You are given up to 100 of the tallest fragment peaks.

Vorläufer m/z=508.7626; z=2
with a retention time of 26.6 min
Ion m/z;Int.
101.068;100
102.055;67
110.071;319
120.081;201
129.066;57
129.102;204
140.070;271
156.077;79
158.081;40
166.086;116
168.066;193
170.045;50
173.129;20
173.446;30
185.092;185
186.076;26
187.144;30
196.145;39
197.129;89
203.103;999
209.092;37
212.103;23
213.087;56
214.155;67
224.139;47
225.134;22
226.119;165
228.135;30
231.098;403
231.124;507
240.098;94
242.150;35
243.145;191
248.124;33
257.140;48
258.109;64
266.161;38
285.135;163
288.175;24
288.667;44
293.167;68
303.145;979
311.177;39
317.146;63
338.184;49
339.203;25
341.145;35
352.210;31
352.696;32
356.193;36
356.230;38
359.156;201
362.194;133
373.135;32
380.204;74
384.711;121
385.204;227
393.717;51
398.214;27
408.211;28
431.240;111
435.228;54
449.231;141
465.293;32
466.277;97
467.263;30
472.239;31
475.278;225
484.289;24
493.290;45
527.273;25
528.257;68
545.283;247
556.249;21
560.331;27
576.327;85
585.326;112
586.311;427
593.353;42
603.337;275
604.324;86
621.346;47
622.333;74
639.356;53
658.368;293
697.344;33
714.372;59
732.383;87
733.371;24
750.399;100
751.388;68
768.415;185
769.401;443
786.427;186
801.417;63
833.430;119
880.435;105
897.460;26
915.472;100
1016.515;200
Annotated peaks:
y1	166.086
y2	303.145
y3	431.240
y4	545.283
y5	658.368
y6	786.427
y6++	393.717
y7	915.472
b2	231.098
b3	359.156
b4	472.239
b6	714.372
y2-H2O	285.135
y4-H2O	527.273
y4-NH3	528.257
y6-NH3	769.401
y6-NH3++	385.204
y7-H2O	897.460
y7-H2O++	449.231
b2-H2O	213.087
b3-H2O	341.145
b7-H2O	833.430
a2	203.103
prec	1016.515
int(QI-CO)	214.155
int(IN)	228.135
int(EQ-H2O)	240.098
int(QI)	242.150
int(NK)	243.145
int(EQ)	258.109
int(KH)	266.161
int(QIN)	356.193
int(INK)	356.230
int(NKH)	380.204
int(QINK)	484.289
int(INKH)	493.290
Imm-E	102.055
Imm-H	110.071
Imm-F	120.081
Best hit: TEQINKHF
How sure: 0.99
PTMs: none; Formula: C45H69N13O14; Mass error: +1.9 ppm; Bond coverage: 7 of 7; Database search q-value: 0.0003; Protein: Vacuolar protein sorting-associated protein 35 (VPS35, Q96QK1); Location: 763-770; Organism: Homo sapiens; Residues the ladder does not order: none

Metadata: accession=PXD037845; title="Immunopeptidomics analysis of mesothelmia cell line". The sample was sourced from Homo sapiens. Undigested sample; no protease applied. The experiment used Orbitrap Fusion as its mass spectrometer.